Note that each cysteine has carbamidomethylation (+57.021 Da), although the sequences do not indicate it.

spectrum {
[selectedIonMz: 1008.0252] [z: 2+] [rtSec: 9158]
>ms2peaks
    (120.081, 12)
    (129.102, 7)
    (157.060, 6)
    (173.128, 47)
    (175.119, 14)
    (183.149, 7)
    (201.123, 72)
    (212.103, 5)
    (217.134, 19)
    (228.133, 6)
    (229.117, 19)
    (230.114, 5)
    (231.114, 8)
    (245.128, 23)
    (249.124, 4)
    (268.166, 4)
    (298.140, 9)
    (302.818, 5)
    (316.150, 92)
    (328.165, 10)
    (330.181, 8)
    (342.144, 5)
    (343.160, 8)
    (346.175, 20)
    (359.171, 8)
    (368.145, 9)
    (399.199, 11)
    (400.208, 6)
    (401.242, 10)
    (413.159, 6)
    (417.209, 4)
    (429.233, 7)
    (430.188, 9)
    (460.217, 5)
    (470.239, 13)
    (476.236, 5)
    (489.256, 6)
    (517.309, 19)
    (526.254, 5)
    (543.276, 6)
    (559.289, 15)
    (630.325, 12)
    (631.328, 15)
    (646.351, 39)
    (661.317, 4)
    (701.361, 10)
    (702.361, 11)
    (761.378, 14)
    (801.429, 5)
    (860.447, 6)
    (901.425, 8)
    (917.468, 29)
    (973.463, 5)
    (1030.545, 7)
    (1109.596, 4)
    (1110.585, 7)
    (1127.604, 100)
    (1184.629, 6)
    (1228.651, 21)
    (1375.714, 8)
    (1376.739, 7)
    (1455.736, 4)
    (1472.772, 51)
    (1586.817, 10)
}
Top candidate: SLDINPFTPIGVDETQIR [firm]
Calculated mass: 2014.0371 Da
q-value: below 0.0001
Measured neutral mass: 2014.036 Da
Stretches of unproven order: S1-L2, T15-I17
Peak annotations: 175.119 y1 +R, 517.309 y4 +TQI, 646.351 y5 +E, 761.378 y6 +D, 860.447 y7 +V, 917.468 y8 +G, 1030.545 y9 +I, 1127.604 y10 +P, 1228.651 y11 +T, 1375.714 y12 +F, 1472.772 y13 +P, 1586.817 y14 +N, 201.123 b2 +SL, 316.150 b3 +D, 429.233 b4 +I, 543.276 b5 +N, 1109.596 y10-H2O, 1110.585 y10-NH3, 1455.736 y13-NH3, 298.140 b3-H2O, 526.254 b5-NH3, 173.128 a2, 401.242 a4, 212.103 int(NP), 217.134 int(PF-CO), 228.133 int(IN), 229.117 int(LD), 230.114 int(TQ), 231.114 int(FT-H2O), 245.128 int(PF), 249.124 int(FT), 268.166 int(PIG), 328.165 int(PFT-H2O), 343.160 int(DIN), 346.175 int(PFT), 359.171 int(NPF), 460.217 int(NPFT), 120.081 imm. F

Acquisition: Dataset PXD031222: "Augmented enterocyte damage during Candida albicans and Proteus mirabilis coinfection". Species in the dataset: Candida albicans and Proteus mirabilis HI4320. Sample details: strain: HI4320; medium: KBM cell culture medium; treatment: none (unconditioned medium); time: 5 h. Proteins were cut into peptides with trypsin. Instrument of acquisition: Q Exactive HF.